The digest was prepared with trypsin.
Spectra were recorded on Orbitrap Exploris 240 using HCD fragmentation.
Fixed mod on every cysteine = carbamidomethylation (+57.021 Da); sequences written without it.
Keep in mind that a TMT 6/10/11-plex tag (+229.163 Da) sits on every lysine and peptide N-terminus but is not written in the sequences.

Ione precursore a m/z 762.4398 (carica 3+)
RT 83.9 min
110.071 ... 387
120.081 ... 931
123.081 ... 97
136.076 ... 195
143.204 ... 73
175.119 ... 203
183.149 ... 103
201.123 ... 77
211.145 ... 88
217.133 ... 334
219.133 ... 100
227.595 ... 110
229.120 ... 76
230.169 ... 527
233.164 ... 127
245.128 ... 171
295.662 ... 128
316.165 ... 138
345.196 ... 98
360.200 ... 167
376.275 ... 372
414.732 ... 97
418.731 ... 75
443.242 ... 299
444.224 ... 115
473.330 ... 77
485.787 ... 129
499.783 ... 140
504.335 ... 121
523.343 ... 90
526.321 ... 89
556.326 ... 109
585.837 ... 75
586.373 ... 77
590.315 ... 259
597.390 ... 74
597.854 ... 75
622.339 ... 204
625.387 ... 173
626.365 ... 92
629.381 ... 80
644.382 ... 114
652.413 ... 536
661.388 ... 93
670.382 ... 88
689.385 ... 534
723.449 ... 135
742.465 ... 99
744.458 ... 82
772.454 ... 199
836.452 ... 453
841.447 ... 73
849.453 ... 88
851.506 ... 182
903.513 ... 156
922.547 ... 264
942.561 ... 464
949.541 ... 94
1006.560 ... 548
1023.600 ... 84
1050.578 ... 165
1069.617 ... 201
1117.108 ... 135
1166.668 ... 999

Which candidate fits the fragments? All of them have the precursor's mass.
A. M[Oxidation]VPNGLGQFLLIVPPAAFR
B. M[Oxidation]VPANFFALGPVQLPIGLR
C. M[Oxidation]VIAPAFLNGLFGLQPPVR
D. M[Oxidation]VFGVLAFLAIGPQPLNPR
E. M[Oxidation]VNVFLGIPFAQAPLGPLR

Answer: E
Tally of matched b and y ions: 1 for A, 1 for B, 1 for C, 1 for D and 12 for E.

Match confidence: secure
Annotation:
- immonium F, 120.081
- y1+, 175.119
- IP-CO internal, 183.149
- IP internal, 211.145
- PF-CO internal, 217.133
- whole tag, 230.169
- PF internal, 245.128
- PFA internal, 316.165
- PFAQ internal, 444.224
- b3-CH4SO+, 526.321
- b3+, 590.315
- b4-CH4SO+, 625.387
- y6+, 652.413
- a4+, 661.388
- b4+, 689.385
- y7+, 723.449
- b5-CH4SO+, 772.454
- b5+, 836.452
- y8+, 851.506
- y9+, 922.547
- b7-CH4SO+, 942.561
- b6+, 949.541
- b7+, 1006.560
- y10+, 1069.617
- y11+, 1166.668